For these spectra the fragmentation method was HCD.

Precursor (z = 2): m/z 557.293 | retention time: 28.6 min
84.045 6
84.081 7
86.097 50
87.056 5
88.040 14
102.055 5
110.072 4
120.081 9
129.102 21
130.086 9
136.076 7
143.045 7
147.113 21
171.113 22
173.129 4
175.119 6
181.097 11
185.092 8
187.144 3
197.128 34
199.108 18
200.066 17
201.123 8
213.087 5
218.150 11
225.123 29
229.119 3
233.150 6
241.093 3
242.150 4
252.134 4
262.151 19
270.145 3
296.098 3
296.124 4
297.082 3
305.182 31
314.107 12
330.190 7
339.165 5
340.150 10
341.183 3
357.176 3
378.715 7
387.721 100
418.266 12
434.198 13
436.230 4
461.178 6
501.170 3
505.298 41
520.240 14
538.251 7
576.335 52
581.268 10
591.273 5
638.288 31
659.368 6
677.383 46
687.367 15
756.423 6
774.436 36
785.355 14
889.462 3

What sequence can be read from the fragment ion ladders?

For the precursor at m/z 557.293 in charge state 2+, the neutral mass is 1112.571 Da.

y series, reading in from the C-terminus, initial value water plus a proton (19.018):
y1 147.113: +128.095 = K
y2 218.150: +71.037 = A
y3 305.182: +87.032 = S
y4 418.266: +113.084 = L/I
y5 505.298: +87.032 = S
y6 576.335: +71.037 = A
y7 677.383: +101.048 = T
y8 774.436: +97.053 = P
y9 889.462: +115.026 = D
Step from the last y ion to MH+: 224.12 = a stretch that the mass alone does not identify

b series, reading in from the N-terminus, initial value a proton (1.007):
b(n) 225.123: +224.116 = a stretch that the mass alone does not identify
b(n) 340.150: +115.027 = D
b(n) 538.251: +198.101 = possibly P + T

Putting the steps together: <224.116>DPTASLSAK. This is not a full sequence. Read L as L or I.

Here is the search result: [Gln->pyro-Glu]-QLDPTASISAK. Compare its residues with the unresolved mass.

The gap of 224.116 is [Gln->pyro-Glu]-QL, calculated 224.116.
The peptide's calculated mass is 1112.571 Da.

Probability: 99%
Fragment assignments:
| m/z | ion |
|---|---|
| 84.045 | a1 |
| 84.081 | imm(K-17) |
| 86.097 | imm(L/I) |
| 88.040 | imm(D) |
| 129.102 | y1-18 |
| 130.086 | y1-17 |
| 147.113 | y1 |
| 171.113 | internal-PT-28 |
| 181.097 | internal-PT-18 |
| 185.092 | internal-DP-28 |
| 197.128 | a2 |
| 199.108 | internal-PT |
| 201.123 | y2-17 |
| 213.087 | internal-DP |
| 218.150 | y2 |
| 225.123 | b2 |
| 229.119 | internal-LD |
| 252.134 | internal-PTA-18 |
| 270.145 | internal-PTA |
| 305.182 | y3 |
| 330.190 | y7-18^2+ |
| 340.150 | b3 |
| 357.176 | internal-PTAS |
| 378.715 | y8-18^2+ |
| 387.721 | y8^2+ |
| 418.266 | y4 |
| 436.230 | y9-18^2+ |
| 505.298 | y5 |
| 520.240 | b5-18 |
| 538.251 | b5 |
| 576.335 | y6 |
| 591.273 | b6-18 |
| 659.368 | y7-18 |
| 677.383 | y7 |
| 756.423 | y8-18 |
| 774.436 | y8 |
| 889.462 | y9 |